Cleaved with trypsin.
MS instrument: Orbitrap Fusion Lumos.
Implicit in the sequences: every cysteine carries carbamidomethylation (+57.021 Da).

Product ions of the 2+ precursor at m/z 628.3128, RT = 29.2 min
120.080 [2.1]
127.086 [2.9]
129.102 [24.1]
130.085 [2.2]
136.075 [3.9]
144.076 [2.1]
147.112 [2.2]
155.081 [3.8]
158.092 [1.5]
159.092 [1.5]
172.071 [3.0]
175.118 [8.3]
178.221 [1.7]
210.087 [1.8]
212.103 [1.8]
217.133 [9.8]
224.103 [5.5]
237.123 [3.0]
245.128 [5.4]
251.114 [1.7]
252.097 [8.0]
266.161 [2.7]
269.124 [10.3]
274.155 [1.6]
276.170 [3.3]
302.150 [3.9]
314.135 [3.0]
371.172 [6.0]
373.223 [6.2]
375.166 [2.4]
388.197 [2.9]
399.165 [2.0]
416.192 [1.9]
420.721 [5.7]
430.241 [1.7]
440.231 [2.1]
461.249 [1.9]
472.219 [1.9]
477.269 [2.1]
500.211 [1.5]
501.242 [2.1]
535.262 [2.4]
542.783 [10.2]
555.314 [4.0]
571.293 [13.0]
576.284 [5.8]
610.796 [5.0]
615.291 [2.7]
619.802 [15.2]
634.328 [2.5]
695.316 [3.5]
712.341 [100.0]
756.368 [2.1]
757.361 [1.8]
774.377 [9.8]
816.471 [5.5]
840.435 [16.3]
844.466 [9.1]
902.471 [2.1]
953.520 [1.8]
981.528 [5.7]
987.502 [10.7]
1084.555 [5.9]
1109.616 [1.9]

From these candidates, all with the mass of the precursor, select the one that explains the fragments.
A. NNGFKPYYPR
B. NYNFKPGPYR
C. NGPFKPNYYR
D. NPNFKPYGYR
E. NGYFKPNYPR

C, sequence NGPFKPNYYR.

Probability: 99%
Peak labels: imm(F) (120.080), int(GP-CO) (127.086), imm(Y) (136.075), a2 (144.076), int(GP) (155.081), y1-NH3 (158.092), b2 (172.071), y1 (175.118), int(PN) (212.103), int(PF-CO) (217.133), int(PF) (245.128), b3-H2O (251.114), b3-NH3 (252.097), b3 (269.124), int(FK) (276.170), int(GPF) (302.150), int(PFK) (373.223), int(PNY) (375.166), a4 (388.197), b4-NH3 (399.165), b4 (416.192), y6(2+) (420.721), int(GPFK) (430.241), y3 (501.242), y8(2+) (542.783), y9(2+) (571.293), y4 (615.291), precursor-NH3(2+) (619.802), y5-NH3 (695.316), y5 (712.341), y6 (840.435), y7 (987.502), y8 (1084.555)